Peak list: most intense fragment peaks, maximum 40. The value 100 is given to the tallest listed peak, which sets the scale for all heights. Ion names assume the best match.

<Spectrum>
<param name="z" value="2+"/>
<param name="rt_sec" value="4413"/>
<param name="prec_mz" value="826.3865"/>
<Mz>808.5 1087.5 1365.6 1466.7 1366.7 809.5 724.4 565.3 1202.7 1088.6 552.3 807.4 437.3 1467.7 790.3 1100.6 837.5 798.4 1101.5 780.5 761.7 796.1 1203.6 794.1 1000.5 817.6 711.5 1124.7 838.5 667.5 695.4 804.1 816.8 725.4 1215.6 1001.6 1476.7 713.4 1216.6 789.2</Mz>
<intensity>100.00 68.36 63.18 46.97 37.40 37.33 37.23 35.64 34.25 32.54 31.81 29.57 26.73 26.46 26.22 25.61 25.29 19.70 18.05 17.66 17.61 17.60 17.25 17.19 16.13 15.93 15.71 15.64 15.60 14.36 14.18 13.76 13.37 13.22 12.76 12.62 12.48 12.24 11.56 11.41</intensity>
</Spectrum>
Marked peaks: y3+ 437.3; y4+ 552.3; b4+ 565.3; y5+ 667.5; y6+ 724.4; y6+ isotope 725.4; b6-NH3+ 798.4; parent-H2O++ 817.6; y7+ 837.5; y7+ isotope 838.5; y8+ 1000.5; y8+ isotope 1001.6; y9+ 1087.5; y9+ isotope 1088.6; b9+ 1100.6; b9+ isotope 1101.5; y10+ 1202.7; y10+ isotope 1203.6; b10+ 1215.6; b10+ isotope 1216.6; y11+ 1365.6; y11+ isotope 1366.7; y12+ 1466.7; y12+ isotope 1467.7
Sequences that fit:
1. (cam)-KTYDSYLGDDYVR | likely
2. K(cam)TYDSYLGDDYVR | unlikely
The peaks do not settle the modification site.
Taxon: Bos taurus
Neutral mass: 1650.758 Da

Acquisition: Sample species: Canis lupus familiaris. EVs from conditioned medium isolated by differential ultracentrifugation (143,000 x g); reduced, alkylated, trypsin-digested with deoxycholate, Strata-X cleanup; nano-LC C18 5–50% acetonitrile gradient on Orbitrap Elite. The peptides result from digestion with trypsin. Data were collected on LTQ Orbitrap Elite. Fragment tolerance: 0.5 m/z.